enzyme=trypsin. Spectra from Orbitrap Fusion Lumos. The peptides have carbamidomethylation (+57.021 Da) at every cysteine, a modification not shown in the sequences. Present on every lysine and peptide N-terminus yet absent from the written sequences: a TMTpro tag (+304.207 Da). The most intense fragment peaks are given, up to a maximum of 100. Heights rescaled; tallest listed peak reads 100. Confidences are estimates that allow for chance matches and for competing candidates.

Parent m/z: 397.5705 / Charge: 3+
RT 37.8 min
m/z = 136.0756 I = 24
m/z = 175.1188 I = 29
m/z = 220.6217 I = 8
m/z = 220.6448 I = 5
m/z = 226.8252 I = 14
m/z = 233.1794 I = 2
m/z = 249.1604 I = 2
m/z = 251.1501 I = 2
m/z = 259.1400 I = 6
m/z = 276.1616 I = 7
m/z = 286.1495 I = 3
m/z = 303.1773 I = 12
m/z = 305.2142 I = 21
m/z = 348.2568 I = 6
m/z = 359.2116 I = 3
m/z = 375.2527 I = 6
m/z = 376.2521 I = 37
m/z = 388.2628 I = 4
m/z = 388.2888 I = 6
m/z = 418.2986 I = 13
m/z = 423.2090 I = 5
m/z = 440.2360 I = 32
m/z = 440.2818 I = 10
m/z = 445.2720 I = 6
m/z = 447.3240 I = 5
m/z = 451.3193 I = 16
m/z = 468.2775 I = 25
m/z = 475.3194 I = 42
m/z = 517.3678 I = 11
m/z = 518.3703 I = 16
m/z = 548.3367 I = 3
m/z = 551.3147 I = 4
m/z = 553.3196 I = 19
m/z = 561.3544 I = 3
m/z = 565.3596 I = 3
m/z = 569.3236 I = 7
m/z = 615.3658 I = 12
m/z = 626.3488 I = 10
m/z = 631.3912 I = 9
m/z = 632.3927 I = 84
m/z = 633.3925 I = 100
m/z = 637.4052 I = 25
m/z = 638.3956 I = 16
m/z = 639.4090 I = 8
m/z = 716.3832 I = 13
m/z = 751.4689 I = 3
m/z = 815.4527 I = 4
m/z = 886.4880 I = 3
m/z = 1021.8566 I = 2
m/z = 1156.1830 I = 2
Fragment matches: 136.0756 -> immonium Y; 175.1188 -> y1; 220.6217 -> y3^2+; 286.1495 -> y2-NH3; 303.1773 -> y2; 305.2142 -> tag ion; 348.2568 -> a1; 376.2521 -> b1; 423.2090 -> y3-NH3; 440.2360 -> y3; 447.3240 -> a2; 475.3194 -> b2; 553.3196 -> y4; 716.3832 -> y5; 751.4689 -> b4; 815.4527 -> y6
Candidate: AVYLHQR (secure)
Mods: only the fixed ones; Elemental formula: C48[13C]7H88N14[15N]2O13; Calculated monoisotopic mass: 1189.6892 Da; Error: +0.4 ppm; Intensity explained: 37%; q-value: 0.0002